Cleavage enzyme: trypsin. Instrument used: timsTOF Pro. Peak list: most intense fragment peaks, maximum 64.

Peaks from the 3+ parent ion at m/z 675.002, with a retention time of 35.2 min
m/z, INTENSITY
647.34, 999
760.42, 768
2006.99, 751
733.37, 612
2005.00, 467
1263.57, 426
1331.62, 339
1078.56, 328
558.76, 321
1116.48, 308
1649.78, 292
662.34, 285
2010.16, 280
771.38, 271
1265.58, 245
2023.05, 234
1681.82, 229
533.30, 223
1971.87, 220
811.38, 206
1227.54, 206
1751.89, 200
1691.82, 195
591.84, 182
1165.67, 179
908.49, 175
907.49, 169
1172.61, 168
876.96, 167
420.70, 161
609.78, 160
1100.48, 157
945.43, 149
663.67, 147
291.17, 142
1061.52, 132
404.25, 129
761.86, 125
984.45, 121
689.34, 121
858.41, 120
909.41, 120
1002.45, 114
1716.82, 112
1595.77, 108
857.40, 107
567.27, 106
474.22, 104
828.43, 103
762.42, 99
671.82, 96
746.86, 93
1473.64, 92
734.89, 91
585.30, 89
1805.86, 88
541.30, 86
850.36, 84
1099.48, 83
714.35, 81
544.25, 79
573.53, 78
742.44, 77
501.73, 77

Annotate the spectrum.
291.17 y3 +SGK, 404.25 y4 +L, 533.30 y5 +E, 647.34 y6 +N, 760.42 y7 +L, 907.49 y8 +F, 1078.56 y10 +GN, 771.38 b8, 858.41 b9 +S, 945.43 b10 +S, 1002.45 b11 +G, 501.73 b11++, 558.76 b12++ +N, 1263.57 b13 +F, 1061.52 y10-NH3, 420.70 b9-H2O++, 984.45 b11-H2O, 1099.48 b12-NH3, 908.49 y8 13C

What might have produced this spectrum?
- GGDLRNGTSSGNFLNELSGK | 99%

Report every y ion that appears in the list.
y3, y4, y5, y6, y7, y8 and y10.

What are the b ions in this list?
b8, b9, b10, b11, b12 and b13.